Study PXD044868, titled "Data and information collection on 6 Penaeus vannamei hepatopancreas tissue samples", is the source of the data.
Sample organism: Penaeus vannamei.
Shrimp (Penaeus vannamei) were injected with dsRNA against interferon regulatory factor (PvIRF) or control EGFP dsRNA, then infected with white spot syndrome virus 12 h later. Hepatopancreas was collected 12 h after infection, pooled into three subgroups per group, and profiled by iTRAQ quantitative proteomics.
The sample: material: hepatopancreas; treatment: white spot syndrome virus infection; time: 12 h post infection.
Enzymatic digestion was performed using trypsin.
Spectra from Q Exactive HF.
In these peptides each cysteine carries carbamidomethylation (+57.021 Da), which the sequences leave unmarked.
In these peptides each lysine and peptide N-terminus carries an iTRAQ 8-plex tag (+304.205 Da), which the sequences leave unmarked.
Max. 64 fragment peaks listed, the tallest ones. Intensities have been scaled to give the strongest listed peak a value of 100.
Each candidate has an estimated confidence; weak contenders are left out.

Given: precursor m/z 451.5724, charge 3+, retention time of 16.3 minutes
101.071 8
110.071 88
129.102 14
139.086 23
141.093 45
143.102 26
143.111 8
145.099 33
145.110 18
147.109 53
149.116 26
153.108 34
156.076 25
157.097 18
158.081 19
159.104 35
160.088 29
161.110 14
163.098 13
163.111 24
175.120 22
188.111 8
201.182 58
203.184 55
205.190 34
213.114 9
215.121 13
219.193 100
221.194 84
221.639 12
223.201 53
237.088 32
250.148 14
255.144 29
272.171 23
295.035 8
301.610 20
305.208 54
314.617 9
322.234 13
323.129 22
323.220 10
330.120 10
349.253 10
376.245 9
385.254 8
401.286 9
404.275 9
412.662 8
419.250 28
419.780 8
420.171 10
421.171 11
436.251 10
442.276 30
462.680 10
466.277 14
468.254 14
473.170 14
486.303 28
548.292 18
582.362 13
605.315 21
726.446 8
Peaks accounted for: 110.071 imm. H, 175.120 y1, 221.639 b1(2+), 250.148 b2(2+), 255.144 y2-17, 272.171 y2, 442.276 b1, 466.277 y4
Ranked matches:
- HGVECPPPR (98%)
Modifications: only the fixed ones
Molecular formula: C51[13C]7H93N18[15N]O16S
Precursor error: -1.5 ppm
Protein: Lysine--tRNA ligase (C7M84_017524, A0A3R7QE51)
Neutral mass: 1351.695 Da
Residues whose order the peaks leave open: V3-C5